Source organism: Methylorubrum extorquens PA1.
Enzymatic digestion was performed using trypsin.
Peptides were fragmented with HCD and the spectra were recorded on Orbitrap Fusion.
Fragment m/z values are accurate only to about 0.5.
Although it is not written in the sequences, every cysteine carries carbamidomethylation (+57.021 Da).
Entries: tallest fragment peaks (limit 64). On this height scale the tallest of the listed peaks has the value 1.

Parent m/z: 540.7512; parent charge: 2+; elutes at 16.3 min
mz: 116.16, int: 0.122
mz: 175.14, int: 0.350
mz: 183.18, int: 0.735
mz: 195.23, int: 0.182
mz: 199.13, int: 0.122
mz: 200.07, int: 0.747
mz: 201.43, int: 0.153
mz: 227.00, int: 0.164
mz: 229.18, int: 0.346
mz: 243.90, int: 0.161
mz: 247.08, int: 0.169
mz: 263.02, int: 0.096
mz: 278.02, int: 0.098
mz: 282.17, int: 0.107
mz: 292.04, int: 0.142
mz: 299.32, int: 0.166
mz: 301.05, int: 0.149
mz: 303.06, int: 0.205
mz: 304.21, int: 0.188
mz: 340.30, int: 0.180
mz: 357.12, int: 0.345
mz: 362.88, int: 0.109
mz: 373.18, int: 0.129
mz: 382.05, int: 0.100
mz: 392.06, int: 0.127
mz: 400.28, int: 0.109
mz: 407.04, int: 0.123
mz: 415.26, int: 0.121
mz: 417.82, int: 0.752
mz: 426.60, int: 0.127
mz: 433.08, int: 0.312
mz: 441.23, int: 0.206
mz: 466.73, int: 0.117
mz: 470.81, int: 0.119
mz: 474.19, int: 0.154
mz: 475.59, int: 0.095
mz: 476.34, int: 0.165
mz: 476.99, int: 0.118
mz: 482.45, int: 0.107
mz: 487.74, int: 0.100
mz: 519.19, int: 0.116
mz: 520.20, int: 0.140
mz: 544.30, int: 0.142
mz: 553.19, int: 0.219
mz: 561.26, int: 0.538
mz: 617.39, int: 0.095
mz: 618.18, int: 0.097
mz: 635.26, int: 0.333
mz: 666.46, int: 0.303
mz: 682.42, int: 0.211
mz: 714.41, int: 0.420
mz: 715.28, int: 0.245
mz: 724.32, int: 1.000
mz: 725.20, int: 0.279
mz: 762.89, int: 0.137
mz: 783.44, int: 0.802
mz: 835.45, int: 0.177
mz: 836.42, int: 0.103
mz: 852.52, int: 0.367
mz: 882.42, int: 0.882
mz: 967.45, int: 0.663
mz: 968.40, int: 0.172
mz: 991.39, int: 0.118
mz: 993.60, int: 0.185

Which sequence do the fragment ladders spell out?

The precursor is at m/z 540.7512, its charge is 2+, and its neutral mass is 1079.488 Da.

Beginning at water plus a proton (19.018), read the y ions from the C-terminus:
y1 175.14: +156.12 = R
y2 304.21: +129.07 = E
y3 433.08: +128.87 = E
y4 561.26: +128.18 = K/Q
y5 724.32: +163.06 = Y
y6 852.52: +128.20 = K/Q
y7 967.45: +114.93 = D
Remaining mass between the last y ion and MH+: 113.05 = L/I

b ladder, starting at 1.007 for a proton, read from the N-terminus:
b2 229.18: +228.17 = a gap consistent with D + L/I, or E + V, or M + P, or N + N
b3 357.12: +127.94 = K/Q
b4 520.20: +163.08 = Y

Match = IDQYQEER, mass (calc.) = 1079.488 Da. Note that the steps do not separate L from I or K from Q.

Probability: 99%
Matched peaks: 175.14 is y1, 229.18 is b2, 304.21 is y2, 357.12 is b3, 362.88 is y5^2, 433.08 is y3, 520.20 is b4, 561.26 is y4, 724.32 is y5, 725.20 is y5+i, 852.52 is y6, 967.45 is y7, 968.40 is y7+i